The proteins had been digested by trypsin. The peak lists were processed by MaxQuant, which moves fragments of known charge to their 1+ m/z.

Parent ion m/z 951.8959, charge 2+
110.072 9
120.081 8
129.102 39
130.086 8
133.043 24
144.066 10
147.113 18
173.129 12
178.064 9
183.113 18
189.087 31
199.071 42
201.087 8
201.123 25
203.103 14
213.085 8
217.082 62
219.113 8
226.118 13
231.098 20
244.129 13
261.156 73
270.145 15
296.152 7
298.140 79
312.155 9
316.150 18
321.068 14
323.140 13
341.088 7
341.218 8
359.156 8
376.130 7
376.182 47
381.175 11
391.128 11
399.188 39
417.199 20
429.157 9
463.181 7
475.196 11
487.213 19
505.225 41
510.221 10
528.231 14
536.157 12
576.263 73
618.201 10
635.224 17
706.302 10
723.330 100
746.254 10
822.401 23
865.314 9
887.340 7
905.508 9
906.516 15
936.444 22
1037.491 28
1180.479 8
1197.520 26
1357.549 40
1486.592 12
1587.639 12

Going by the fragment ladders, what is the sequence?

With a charge of 2+, the precursor at m/z 951.8959 amounts to 1901.777 Da as a neutral molecule.

y series, reading in from the C-terminus, initial value water plus a proton (19.018):
y1 147.113: +128.095 = K
y2 261.156: +114.043 = N
y3 376.182: +115.026 = D
y4 505.225: +129.043 = E
y5 576.263: +71.038 = A
y6 723.330: +147.067 = F
y7 822.401: +99.071 = V
y8 936.444: +114.043 = N
y9 1037.491: +101.047 = T
y10 1197.520: +160.029 = C(+57.02)
y11 1357.549: +160.029 = C(+57.02)
y12 1486.592: +129.043 = E
y13 1587.639: +101.047 = T
Step from the last y ion to MH+: 315.15 = an open gap

From the N-terminus, the b series, with one proton (1.007) as its origin:
b2 217.082: +216.075 = a gap that could be D + T, or E + S
b3 316.150: +99.068 = V
b4 417.199: +101.049 = T

Combined: <216.075>VTEC[+57.0215]C[+57.0215]TNVFAEDNK. These steps give only the mass of each gap.

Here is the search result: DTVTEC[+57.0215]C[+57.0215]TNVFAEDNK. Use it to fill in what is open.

- DT: calculated 216.075, observed 216.075
Its calculated mass is 1901.777 Da, and the precursor gives 1901.777.

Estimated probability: 0.99
Fragment annotation: y1 (147.113), y2 (261.156), y3 (376.182), y4 (505.225), y5 (576.263), y6 (723.330), y7 (822.401), y8 (936.444), y9 (1037.491), y10 (1197.520), y11 (1357.549), y12 (1486.592), y13 (1587.639), b2 (217.082), b3 (316.150), b4 (417.199), y1-H2O (129.102), y1-NH3 (130.086), y2-NH3 (244.129), y3-NH3 (359.156), y4-H2O (487.213), y6-NH3 (706.302), b2-H2O (199.071), b3-H2O (298.140), b4-H2O (399.188), b5-H2O (528.231), a2 (189.087), int. TV-CO (173.129), int. TV-H2O (183.113), int. AE (201.087), int. TV (201.123), int. TE-CO (203.103), int. TE-H2O (213.085), int. FA (219.113), int. TE (231.098), int. C[+57.0215]C[+57.0215] (321.068), int. C[+57.0215]TN (376.130), int. TEC[+57.0215] (391.128), int. FAED (463.181), int. C[+57.0215]TNV (475.196), int. C[+57.0215]C[+57.0215]TN (536.157), imm(F) (120.081), imm(C(cam)) (133.043)